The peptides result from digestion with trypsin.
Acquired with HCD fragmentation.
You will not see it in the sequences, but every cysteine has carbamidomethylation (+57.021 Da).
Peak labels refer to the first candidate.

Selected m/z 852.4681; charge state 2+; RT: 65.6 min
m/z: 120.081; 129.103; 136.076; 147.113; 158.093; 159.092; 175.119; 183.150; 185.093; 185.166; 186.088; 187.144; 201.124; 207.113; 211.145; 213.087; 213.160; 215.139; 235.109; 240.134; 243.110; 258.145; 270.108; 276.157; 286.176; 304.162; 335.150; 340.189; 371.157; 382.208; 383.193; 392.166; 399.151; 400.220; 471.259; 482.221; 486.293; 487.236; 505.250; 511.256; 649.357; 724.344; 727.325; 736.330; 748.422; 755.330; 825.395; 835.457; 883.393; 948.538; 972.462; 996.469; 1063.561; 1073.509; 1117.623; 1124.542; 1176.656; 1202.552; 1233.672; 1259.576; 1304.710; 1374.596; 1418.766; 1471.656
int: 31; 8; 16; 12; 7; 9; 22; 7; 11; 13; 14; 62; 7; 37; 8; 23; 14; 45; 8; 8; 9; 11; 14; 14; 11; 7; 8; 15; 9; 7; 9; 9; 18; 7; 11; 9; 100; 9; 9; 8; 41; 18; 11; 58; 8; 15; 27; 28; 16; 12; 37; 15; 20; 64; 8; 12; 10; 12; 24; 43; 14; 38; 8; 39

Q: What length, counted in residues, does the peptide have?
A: It has 16 residues.

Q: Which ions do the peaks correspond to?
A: 147.113 y1 +K | 276.157 y2 +E | 486.293 y4 +PL | 649.357 y5 +Y | 748.422 y6 +V | 835.457 y7 +S | 948.538 y8 +L | 1063.561 y9 +D | 1176.656 y10 +L | 1233.672 y11 +G | 1304.710 y12 +A | 1418.766 y13 +N | 215.139 b2 +TL | 286.176 b3 +A | 400.220 b4 +N | 471.259 b5 +A | 129.103 y1-H2O | 258.145 y2-H2O | 382.208 b4-H2O | 383.193 b4-NH3 | 511.256 b6-NH3 | 187.144 a2 | 243.110 int. NAG | 340.189 int. PLE | 136.076 imm Y

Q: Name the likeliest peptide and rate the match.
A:
1) TLANAGLDLSVYPLEK [0.99]
Likely co-fragmented peptide: SFPDGETFTCFIER, 2+, precursor 853.38. Ions: 175.119 y1 | 235.109 b2 | 304.162 y2 | 724.344 y5 | 825.395 y6 | 972.462 y7 | 1073.509 y8 | 1202.552 y9 | 1259.576 y10 | 1374.596 y11 | 1471.656 y12